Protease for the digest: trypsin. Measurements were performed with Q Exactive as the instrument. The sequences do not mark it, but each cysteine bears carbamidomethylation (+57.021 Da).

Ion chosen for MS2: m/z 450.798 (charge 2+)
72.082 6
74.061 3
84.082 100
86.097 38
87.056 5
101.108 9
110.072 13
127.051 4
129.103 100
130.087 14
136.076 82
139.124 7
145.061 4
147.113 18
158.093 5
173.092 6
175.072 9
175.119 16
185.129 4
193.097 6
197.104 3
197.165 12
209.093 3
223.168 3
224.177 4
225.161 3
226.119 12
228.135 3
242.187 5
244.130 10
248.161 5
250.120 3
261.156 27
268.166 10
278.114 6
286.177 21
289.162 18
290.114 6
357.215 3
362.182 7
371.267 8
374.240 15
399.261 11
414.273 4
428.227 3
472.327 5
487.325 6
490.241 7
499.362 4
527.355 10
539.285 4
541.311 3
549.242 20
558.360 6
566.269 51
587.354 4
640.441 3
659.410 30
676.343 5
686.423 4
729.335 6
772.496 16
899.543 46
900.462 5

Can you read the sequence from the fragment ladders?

The 2+ precursor ion, m/z 450.798, has neutral mass 899.581 Da.

y series | from C-terminus | start H2O + H+ (19.018):
y1 147.113: +128.095 = K
y2 261.156: +114.043 = N
y3 374.240: +113.084 = L/I
y4 487.325: +113.085 = L/I
y5 558.360: +71.035 = A
y6 659.410: +101.050 = T
y7 772.496: +113.086 = L/I
Taking the last y ion from MH+ leaves 128.09 = K

The b ladder begins at 1.007 (a proton) and is read from the N-terminus:
b2 242.187: +241.180 = a gap consistent with K + L/I
b4 414.273: +172.086 = a gap consistent with A + T
b5 527.355: +113.082 = L/I
b6 640.441: +113.086 = L/I
From the last b ion to the whole peptide (MH+, less water): 242.14 = a gap consistent with E + L/I, or K + N

Matched to KLTAIINK, 899.580 Da calc. The steps do not tell L from I, so the letters chosen there are not shown by the ladders.

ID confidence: 99%
Annotated peaks: {"y1-H2O": 129.103, "K-NH3 immonium": 84.082, "L/I immonium": 86.097, "y6": 659.410, "y2": 261.156, "int(LTA)": 286.177, "y1": 147.113, "y7": 772.496, "y3": 374.240, "y1-NH3": 130.087, "int(LTAI)": 399.261, "b5": 527.355, "int(LTA-H2O)": 268.166, "y2-NH3": 244.130, "a1": 101.108, "y5": 558.360, "y4": 487.325, "b2": 242.187, "N immonium": 87.056, "b2-H2O": 224.177, "a5": 499.362, "b4": 414.273, "T immonium": 74.061, "y3-NH3": 357.215, "b2-NH3": 225.161, "b6": 640.441}
Likely interfering peptide: GRVDIIAR [z=2] - y1 175.119, b4 428.227, y4 472.327, b5 541.311, y5 587.354, y6 686.423